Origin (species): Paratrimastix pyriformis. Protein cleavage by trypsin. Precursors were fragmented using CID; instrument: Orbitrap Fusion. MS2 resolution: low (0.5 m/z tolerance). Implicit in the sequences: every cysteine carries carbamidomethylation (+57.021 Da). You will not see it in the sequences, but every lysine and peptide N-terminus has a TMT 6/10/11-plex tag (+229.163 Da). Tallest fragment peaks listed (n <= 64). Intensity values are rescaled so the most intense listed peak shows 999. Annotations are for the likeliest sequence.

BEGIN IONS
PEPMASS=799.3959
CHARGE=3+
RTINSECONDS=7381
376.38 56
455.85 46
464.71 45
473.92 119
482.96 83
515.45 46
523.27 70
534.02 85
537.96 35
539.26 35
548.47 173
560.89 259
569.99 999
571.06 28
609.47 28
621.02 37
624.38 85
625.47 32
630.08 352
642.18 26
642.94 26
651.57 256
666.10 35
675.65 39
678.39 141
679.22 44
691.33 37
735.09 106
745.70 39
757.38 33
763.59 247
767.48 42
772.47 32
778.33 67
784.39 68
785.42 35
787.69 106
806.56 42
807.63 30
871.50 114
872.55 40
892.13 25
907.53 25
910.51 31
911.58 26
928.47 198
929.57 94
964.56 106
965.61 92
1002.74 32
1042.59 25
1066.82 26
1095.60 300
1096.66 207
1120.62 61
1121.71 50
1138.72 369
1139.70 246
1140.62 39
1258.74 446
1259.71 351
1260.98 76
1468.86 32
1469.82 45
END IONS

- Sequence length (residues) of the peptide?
  Its length is 17 residues.

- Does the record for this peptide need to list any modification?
  Yes: oxidation on M16.

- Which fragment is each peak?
  m/z 376.38: y1
m/z 523.27: y2
m/z 624.38: y3
m/z 784.39: y4
m/z 871.50: y5
m/z 928.47: y6
m/z 1138.72: y8
m/z 569.99: y8++
m/z 651.57: y9++
m/z 691.33: b4
m/z 806.56: b5
m/z 907.53: b6
m/z 964.56: b7
m/z 482.96: b7++
m/z 1095.60: b8
m/z 548.47: b8++
m/z 1258.74: b9
m/z 630.08: b9++
m/z 678.39: b10++
m/z 1468.86: b11
m/z 735.09: b11++
m/z 763.59: b12++
m/z 767.48: y4-NH3
m/z 1120.62: y8-H2O
m/z 560.89: y8-H2O++
m/z 621.02: b9-H2O++
m/z 625.47: y3 M+1
m/z 785.42: y4 M+1
m/z 872.55: y5 M+1
m/z 929.57: y6 M+1
m/z 1096.66: b8 M+1
m/z 1121.71: y8-H2O M+1
m/z 1139.70: y8 M+1
m/z 1259.71: b9 M+1

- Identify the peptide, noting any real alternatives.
  NFSLDTGMYPLGSCTM(ox)K
Match confidence: confident